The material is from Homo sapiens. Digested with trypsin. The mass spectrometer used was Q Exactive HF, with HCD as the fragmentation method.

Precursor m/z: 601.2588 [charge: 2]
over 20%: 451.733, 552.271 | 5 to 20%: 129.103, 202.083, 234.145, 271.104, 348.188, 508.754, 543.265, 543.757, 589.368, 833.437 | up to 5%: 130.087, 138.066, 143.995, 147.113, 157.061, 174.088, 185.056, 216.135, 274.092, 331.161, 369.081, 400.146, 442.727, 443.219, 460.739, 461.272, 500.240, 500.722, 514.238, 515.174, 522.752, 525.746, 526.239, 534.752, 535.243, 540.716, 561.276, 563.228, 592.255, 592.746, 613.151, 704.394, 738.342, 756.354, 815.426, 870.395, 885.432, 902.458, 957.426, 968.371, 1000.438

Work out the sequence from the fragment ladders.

Precursor neutral mass is 1200.503 Da (m/z 601.2588, charge state 2+).

We read the y series from the C-terminus, starting from water plus a proton (19.018):
y1 147.113: +128.095 = K
y2 234.145: +87.032 = S
y3 348.188: +114.043 = N
y4 461.272: +113.084 = L/I
y5 589.368: +128.096 = K
y6 704.394: +115.026 = D
y7 833.437: +129.043 = E
y8 1000.438: +167.001 = S(+79.97)
Mass difference, last y ion to MH+: 201.07 = maybe N + S; order not shown

From a start of one proton (1.007), the b ions read from the N-terminal end:
b2 202.083: +201.076 = maybe N + S; order not shown
b3 369.081: +166.998 = S(+79.97)
b5 613.151: +244.070 = maybe D + E, or M(+15.99) + P; order not shown
b(n) 968.371: +355.220 = an open gap
Whole peptide (MH+, less water) minus the last b ion: 215.13 = maybe K + S; order not shown

Combined: <201.076>S(+79.97)EDKLNSK. These steps give only the mass of each gap. Leu and Ile weigh the same, so both are written L.

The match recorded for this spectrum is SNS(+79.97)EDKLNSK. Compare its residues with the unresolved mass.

- SN: calculated 201.075, observed 201.076
Peptide mass: 1200.502 Da (calculated).

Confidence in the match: 0.99
Fragment matches: 552.271 prec-98^2+; 451.733 y8-98^2+; 234.145 y2; 508.754 y9-98^2+; 129.103 y1-18; 202.083 b2; 271.104 b3-98; 833.437 y7; 348.188 y3; 589.368 y5; 902.458 y8-98; 461.272 y4; 592.746 prec-17^2+; 147.113 y1; 704.394 y6; 500.722 y8^2+; 185.056 b2-17; 870.395 b8-98; 592.255 prec-18^2+; 515.174 b5-98; 130.087 y1-17; 1000.438 y8; 400.146 b4-98; 756.354 b7-98; 174.088 a2; 216.135 y2-18; 613.151 b5; 331.161 y3-17; 957.426 b9-98; 968.371 b8; 815.426 y7-18; 369.081 b3